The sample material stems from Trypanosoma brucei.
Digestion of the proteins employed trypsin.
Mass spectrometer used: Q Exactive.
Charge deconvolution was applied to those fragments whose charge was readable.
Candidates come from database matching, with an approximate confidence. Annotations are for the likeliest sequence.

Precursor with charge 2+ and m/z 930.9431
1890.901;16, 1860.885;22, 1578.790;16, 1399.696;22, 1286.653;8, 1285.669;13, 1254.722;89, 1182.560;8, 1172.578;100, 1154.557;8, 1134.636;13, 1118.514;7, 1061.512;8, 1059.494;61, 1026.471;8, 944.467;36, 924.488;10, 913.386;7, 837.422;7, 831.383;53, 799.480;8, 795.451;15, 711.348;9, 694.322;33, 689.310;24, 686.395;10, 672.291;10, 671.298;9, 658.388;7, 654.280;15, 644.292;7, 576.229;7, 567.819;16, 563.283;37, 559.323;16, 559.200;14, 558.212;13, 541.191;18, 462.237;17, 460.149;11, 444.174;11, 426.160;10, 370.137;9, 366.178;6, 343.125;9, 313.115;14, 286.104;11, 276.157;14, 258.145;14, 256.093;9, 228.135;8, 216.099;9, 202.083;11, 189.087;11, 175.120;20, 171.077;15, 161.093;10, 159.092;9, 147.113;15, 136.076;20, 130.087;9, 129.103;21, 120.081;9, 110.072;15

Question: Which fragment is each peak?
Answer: 110.072 (immonium H) | 129.103 (y1-H2O) | 130.087 (y1-NH3) | 147.113 (y1) | 159.092 (immonium W) | 161.093 (a2) | 171.077 (b2-H2O) | 189.087 (b2) | 216.099 (int. TN) | 228.135 (int. NI) | 258.145 (y2-H2O) | 276.157 (y2) | 286.104 (b3-H2O) | 343.125 (b4-H2O) | 366.178 (int. DIH) | 444.174 (b5-H2O) | 462.237 (y3) | 558.212 (b6-H2O) | 559.200 (b6-NH3) | 563.283 (y4) | 576.229 (b6) | 671.298 (b7-H2O) | 672.291 (b7-NH3) | 689.310 (b7) | 694.322 (y5) | 831.383 (y6) | 944.467 (y7) | 1059.494 (y8) | 1154.557 (y9-H2O) | 1172.578 (y9) | 1285.669 (y10) | 1399.696 (y11) | 1860.885 (precursor)

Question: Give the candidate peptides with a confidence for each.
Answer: TSDGTNIIDIHMTWEK, probability 0.99